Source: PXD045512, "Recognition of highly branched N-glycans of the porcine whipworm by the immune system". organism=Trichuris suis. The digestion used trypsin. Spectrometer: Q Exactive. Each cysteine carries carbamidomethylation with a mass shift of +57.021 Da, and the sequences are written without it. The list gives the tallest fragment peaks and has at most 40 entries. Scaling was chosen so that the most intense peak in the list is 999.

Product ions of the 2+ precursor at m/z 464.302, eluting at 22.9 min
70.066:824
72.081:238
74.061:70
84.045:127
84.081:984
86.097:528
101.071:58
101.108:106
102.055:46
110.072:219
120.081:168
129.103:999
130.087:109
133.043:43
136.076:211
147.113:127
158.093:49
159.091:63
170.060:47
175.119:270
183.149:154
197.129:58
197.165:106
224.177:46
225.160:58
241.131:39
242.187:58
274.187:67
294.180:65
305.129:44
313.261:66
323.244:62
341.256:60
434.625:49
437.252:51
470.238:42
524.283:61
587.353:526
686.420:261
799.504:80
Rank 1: KIVPTTLR, probability 99%
Modified residues: none
Share of listed intensity explained: 61%
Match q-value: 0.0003
Measured neutral mass: 926.589 Da
Order not fixed by the main ion series: P4-L7
Explained peaks:
70.066:824 Imm-P
72.081:238 Imm-V
74.061:70 Imm-T
84.045:127 ?
84.081:984 Imm-K-NH3
86.097:528 Imm-L/I
101.071:58 ?
101.108:106 a1
102.055:46 ?
110.072:219 ?
120.081:168 ?
129.103:999 ?
130.087:109 ?
133.043:43 ?
136.076:211 ?
147.113:127 ?
158.093:49 y1-NH3
159.091:63 ?
170.060:47 ?
175.119:270 y1
183.149:154 ?
197.129:58 internal-VP
197.165:106 ?
224.177:46 b2-H2O
225.160:58 b2-NH3
241.131:39 ?
242.187:58 b2
274.187:67 ?
294.180:65 y5^2+
305.129:44 ?
313.261:66 a3
323.244:62 b3-H2O
341.256:60 b3
434.625:49 ?
437.252:51 ?
470.238:42 ?
524.283:61 ?
587.353:526 y5
686.420:261 y6
799.504:80 y7